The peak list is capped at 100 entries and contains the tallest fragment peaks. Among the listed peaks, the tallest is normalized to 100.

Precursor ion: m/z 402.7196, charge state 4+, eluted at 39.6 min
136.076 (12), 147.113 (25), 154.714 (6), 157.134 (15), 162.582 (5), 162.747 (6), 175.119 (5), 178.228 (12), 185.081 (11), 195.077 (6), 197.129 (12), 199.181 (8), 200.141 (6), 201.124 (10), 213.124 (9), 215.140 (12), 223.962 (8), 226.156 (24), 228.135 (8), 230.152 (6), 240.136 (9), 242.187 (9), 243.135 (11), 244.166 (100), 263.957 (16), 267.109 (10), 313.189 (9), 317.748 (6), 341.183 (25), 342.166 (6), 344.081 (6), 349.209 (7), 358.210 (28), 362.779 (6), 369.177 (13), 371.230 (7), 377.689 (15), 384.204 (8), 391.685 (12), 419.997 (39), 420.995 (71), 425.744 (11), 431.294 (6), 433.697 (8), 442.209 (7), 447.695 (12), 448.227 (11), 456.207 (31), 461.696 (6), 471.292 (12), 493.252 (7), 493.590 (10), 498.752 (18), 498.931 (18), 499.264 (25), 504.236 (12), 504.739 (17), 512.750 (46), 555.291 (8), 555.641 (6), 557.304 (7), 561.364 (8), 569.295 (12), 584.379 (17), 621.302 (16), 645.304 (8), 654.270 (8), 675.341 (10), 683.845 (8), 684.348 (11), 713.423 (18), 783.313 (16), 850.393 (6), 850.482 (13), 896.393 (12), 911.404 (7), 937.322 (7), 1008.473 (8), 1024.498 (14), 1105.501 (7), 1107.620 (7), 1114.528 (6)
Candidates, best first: {"IKENC[+57.0215]LHEIINPK": 0.99}
PTMs: carbamidomethylation on C5
Chemical formula: C70H118N20O21S
Precursor mass error: -0.5 ppm
Explained intensity: 41%
Source protein: Dynein heavy chain, putative (PBANKA_0507300, A0A509AIQ6)
Position in protein: 2536-2548
Species: Plasmodium berghei
Annotated peaks: y1 = 147.113, y2-H2O = 226.156, b2 = 242.187, y2 = 244.166, y3-NH3 = 341.183, b8³⁺ = 342.166, y3 = 358.210, b3 = 371.230, y7²⁺ = 425.744, b7²⁺ = 448.227, y4 = 471.292, y12³⁺ = 498.931, y12³⁺ iso1 = 499.264, b8-NH3²⁺ = 504.236, b8²⁺ = 512.750, b9²⁺ = 569.295, y5 = 584.379, b5 = 645.304, y11²⁺ = 683.845, y11²⁺ iso1 = 684.348, y6 = 713.423, y7 = 850.482, b8 = 1024.498

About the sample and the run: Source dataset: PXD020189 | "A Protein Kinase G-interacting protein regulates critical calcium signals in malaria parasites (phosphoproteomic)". The material is from Plasmodium berghei ANKA. The study examines how the cGMP-dependent protein kinase PKG controls calcium signals in malaria parasites through its partner protein ICM1. Phosphoproteomic analysis in Plasmodium berghei gametocytes maps a densely phosphorylated ICM1 region whose phosphorylation depends on PKG activity. Sample conditions: strain: ANKA. Protease used: trypsin. Instrument | Orbitrap Fusion Lumos.